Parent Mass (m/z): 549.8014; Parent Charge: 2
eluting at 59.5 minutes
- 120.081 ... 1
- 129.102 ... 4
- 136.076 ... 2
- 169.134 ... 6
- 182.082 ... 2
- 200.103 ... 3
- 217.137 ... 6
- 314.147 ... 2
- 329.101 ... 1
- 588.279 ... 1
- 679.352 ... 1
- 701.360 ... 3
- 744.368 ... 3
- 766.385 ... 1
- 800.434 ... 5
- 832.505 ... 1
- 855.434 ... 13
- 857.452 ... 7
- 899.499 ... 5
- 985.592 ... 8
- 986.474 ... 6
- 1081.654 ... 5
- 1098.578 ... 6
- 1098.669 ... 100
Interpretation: AQVVLYRSY (prob. 0.90)
Modified residues: none | Elemental formula: C51H79N13O14 | Calculated monoisotopic mass: 1097.5869 Da | Mass error: +1.2 ppm | Share of listed intensity explained: 11% | Bond coverage: 5 of 8 | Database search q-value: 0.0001 | Protein: DNA-dependent protein kinase catalytic subunit (PRKDC, P78527) | Position in protein: 2767-2775 | Order not fixed by the main ion series: A1-Q2, Y6-S8
Assignments: 136.076 (imm Y), 182.082 (y1), 200.103 (b2), 588.279 (y4), 701.360 (y5), 800.434 (y6), 899.499 (y7)

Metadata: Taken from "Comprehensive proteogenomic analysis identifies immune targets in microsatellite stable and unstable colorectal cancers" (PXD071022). Species sampled: Homo sapiens. No digest: the peptides were measured without adding a protease. Mass spectrometer used: Orbitrap Ascend.